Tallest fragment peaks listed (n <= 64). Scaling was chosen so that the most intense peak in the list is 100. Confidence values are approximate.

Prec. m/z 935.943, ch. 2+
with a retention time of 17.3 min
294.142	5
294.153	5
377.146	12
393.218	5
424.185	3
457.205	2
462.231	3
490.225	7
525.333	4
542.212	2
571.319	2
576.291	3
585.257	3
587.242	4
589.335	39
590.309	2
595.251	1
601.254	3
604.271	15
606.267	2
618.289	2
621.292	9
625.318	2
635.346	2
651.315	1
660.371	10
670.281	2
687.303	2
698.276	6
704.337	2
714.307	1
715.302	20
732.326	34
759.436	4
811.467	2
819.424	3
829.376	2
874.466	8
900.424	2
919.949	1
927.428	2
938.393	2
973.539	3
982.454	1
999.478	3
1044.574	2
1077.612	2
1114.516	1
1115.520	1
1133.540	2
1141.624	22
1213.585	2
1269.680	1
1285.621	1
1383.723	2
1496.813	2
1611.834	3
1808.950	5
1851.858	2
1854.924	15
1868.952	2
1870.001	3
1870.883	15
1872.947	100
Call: unidentified
Neutral mass: 1869.871 Da

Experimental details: Taxon: Akkermansia muciniphila ATCC BAA-835. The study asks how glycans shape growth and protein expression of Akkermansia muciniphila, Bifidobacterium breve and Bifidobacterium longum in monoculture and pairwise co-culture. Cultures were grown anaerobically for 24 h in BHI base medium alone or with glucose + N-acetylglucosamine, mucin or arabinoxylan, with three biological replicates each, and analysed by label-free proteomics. Sample details: strain: ATCC BAA-835; treatment: monoculture; medium: BHI base medium; material: cell pellet; time: 24 h. The protease here was trypsin. These spectra were measured on timsTOF Pro.